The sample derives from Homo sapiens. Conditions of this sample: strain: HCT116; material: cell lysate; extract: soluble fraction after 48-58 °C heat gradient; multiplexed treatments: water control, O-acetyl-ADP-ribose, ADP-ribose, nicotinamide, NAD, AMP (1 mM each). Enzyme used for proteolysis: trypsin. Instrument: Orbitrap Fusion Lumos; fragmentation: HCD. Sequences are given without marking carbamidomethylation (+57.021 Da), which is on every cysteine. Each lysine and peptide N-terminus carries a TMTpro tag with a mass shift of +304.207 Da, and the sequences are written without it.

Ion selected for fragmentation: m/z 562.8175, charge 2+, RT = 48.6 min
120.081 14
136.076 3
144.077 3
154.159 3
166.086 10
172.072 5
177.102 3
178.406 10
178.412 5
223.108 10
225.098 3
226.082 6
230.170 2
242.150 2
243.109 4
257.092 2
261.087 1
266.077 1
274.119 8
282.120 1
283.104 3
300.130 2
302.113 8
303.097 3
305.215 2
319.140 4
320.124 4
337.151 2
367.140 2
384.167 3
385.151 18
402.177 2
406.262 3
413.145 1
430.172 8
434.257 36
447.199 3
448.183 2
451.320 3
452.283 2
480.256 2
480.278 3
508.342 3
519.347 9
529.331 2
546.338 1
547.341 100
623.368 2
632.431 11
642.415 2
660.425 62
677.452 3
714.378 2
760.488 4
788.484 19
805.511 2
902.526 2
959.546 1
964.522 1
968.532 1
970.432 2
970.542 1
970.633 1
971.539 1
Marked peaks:
| m/z | ion |
|---|---|
| 166.09 | y1 |
| 223.11 | y2 |
| 337.15 | y3 |
| 434.26 | b1 |
| 547.34 | b2 |
| 660.43 | b3 |
| 788.48 | b4 |
| 902.53 | b5 |
| 959.55 | b6 |
| 319.14 | y3-H2O |
| 320.12 | y3-NH3 |
| 447.20 | y4-H2O |
| 448.18 | y4-NH3 |
| 529.33 | b2-H2O |
| 642.42 | b3-H2O |
| 406.26 | a1 |
| 519.35 | a2 |
| 632.43 | a3 |
| 760.49 | a4 |
| 144.08 | int(NG-CO) |
| 172.07 | int(NG) |
| 242.15 | int(IQ) |
| 243.11 | int(QN) |
| 300.13 | int(QNG) |
| 120.08 | immonium F |
| 305.22 | tag ion |
Proposed peptide: ELIQNGF (good, 90%); or EILQNGF (speculative, 5%)
The I/L forms fit the peaks equally well.
PTMs: only the fixed ones
Elemental formula: C45[13C]7H82N10[15N]2O15
Calculated mass: 1123.6198 Da
Intensity explained: 71%
Neutral mass: 1123.620 Da
Termini: one end was not made by the enzyme
Order not fixed by the main ion series: none